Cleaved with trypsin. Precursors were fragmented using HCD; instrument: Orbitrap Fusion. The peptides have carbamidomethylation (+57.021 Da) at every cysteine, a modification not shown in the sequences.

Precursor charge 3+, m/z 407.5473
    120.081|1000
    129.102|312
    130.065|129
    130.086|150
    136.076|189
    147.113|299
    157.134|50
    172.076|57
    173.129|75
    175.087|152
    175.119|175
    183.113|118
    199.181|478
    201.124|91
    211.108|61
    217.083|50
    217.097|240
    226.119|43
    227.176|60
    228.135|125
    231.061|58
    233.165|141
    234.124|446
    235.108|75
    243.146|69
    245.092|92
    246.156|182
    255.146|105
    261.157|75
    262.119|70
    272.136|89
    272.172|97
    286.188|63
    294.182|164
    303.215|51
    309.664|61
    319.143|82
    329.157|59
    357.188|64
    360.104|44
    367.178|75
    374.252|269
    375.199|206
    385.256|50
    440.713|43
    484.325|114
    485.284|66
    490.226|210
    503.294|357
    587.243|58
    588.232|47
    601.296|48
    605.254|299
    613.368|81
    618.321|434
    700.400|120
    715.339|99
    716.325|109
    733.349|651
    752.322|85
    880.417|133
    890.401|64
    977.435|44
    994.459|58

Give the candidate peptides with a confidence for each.
IINFN[+0.9840]DEARK
Estimated confidence: confident, 99%
Also possible: none close

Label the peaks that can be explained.
- 120.081: immonium F
- 129.102: y1-H2O
- 130.086: y1-NH3
- 147.113: y1
- 199.181: a2
- 227.176: b2
- 228.135: internal IN
- 231.061: internal N[+0.9840]D
- 234.124: internal NF-CO
- 243.146: y4-H2O++
- 262.119: internal NF
- 286.188: y2-NH3
- 303.215: y2
- 309.664: y5++
- 357.188: internal EAR
- 360.104: internal N[+0.9840]DE
- 367.178: y6++
- 374.252: y3
- 440.713: y7++
- 485.284: y4-H2O
- 503.294: y4
- 601.296: y5-NH3
- 618.321: y5
- 715.339: y6-H2O
- 716.325: y6-NH3
- 733.349: y6
- 880.417: y7
- 977.435: y8-NH3
- 994.459: y8

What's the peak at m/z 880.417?
What appears at m/z 880.417 is y7, namely the last 7 residues (FNDEARK), charge 1+.

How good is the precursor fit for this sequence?
The deviation from the calculated m/z of 407.5472 is +0.3 ppm.

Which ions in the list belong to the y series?
y1, y2, y3, y4, y5, y6, y7 and y8.